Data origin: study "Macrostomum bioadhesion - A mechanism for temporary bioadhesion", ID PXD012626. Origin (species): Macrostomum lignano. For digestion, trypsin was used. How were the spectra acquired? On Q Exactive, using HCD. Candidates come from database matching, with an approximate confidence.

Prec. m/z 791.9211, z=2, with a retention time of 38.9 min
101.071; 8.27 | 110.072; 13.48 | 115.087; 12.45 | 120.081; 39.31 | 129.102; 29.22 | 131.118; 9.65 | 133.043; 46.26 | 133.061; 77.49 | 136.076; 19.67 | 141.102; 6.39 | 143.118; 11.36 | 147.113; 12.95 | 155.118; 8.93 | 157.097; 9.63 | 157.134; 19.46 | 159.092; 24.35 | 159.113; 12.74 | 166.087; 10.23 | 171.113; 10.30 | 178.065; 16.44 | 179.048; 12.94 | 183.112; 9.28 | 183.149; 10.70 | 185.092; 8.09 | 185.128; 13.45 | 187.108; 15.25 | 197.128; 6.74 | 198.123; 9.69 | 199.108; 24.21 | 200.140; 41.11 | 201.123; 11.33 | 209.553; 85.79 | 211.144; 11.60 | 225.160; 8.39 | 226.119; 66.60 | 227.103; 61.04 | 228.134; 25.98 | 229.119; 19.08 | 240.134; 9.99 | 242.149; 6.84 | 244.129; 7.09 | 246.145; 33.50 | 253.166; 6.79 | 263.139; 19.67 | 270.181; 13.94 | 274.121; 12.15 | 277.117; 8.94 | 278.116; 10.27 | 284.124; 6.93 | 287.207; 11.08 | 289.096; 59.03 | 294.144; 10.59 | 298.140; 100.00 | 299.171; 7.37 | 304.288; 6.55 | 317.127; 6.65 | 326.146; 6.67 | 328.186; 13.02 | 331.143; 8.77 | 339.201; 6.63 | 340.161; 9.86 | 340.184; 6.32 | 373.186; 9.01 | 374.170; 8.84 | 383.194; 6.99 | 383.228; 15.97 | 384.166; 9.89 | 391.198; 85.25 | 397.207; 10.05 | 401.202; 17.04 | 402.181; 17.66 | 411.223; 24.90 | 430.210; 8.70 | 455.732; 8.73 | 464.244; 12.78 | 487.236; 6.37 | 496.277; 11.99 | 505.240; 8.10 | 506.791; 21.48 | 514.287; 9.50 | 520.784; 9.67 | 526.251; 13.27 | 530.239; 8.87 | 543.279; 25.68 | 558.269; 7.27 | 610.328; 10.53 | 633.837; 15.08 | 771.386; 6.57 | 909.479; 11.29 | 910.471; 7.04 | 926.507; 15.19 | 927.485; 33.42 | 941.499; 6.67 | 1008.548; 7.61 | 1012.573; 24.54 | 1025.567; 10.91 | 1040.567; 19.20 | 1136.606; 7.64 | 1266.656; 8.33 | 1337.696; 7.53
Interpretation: VGLC[Carbamidomethyl]QVNRLPEALN
Conf.: almost certain, 99%
Formula: C67H115N21O21S
Bonds covered: 11 of 13
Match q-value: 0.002
Neutral mass: 1581.828 Da
Residues whose order the peaks leave open: V1-G2, P10-E11
Assigned peaks: imm. Q (101.071), a2 (129.102), imm. C(cam) (133.043), y1 (133.061), b2 (157.097), y2-H2O (228.134), y2-NH3 (229.119), y2 (246.145), b3 (270.181), internal-PEA (298.140), y3-H2O (299.171), internal-GLC[Carbamidomethyl] (331.143), internal-LPE (340.184), internal-LC[Carbamidomethyl]Q (402.181), internal-LPEA (411.223), b4 (430.210), b8-NH3++ (455.732), b8++ (464.244), b9++ (520.784), y5-NH3 (526.251), y5 (543.279), b5 (558.269), b11++ (633.837), b7 (771.386), b8-H2O (909.479), y8 (926.507), b8 (927.485), y9-NH3 (1008.548), a9 (1012.573), y9 (1025.567), b9 (1040.567), y10-NH3 (1136.606), b11 (1266.656), b12 (1337.696)